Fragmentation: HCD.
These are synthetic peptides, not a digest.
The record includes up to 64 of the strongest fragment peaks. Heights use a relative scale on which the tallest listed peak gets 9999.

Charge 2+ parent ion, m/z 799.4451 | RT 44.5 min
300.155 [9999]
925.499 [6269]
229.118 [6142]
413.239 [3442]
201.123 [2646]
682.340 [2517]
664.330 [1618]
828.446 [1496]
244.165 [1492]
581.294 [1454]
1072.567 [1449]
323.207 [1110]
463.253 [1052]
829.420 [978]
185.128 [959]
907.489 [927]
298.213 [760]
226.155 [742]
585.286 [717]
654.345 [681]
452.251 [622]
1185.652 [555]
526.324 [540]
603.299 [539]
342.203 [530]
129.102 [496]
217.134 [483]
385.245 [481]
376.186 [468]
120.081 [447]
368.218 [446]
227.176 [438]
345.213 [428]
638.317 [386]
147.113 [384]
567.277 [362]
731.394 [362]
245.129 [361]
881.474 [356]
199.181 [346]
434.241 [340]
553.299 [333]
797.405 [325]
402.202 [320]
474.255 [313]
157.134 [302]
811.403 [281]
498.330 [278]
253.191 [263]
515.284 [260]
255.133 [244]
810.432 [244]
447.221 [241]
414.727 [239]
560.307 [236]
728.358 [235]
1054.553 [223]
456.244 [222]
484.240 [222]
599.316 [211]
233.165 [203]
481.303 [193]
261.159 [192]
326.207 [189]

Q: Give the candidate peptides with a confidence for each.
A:
#1 DLALLFPPKEETPK, very strong

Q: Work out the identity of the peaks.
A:
147.113: y_1
244.165: y_2
345.213: y_3
474.255: y_4
603.299: y_5
731.394: y_6
828.446: y_7
414.727: y_7^2
925.499: y_8
463.253: y_8^2
1072.567: y_9
1185.652: y_10
229.118: b_2
300.155: b_3
413.239: b_4
526.324: b_5
129.102: y_1-H2O
226.155: y_2-H2O
456.244: y_4-H2O
585.286: y_5-H2O
810.432: y_7-H2O
907.489: y_8-H2O
1054.553: y_9-H2O
201.123: a_2
385.245: a_4
498.330: a_5
157.134: int LA-CO
185.128: int LA
199.181: int LL-CO
217.134: int FP-CO
227.176: int LL
233.165: int LF-CO
245.129: int FP
261.159: int LF
298.213: int LAL
323.207: int PPK
452.251: int PPKE
484.240: int PKEE
581.294: int PPKEE
682.340: int PPKEET
120.081: imm. F

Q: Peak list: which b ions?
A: b2, b3, b4 and b5.

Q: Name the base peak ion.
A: At m/z 300.155 the ion is b_3, which denotes the first 3 residues (DLA), charge 1+.

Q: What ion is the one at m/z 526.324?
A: m/z 526.324 is identified as b_5, representing the first 5 residues (DLALL), charge 1+.

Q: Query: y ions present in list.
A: y1, y2, y3, y4, y5, y6, y7, y8, y9 and y10.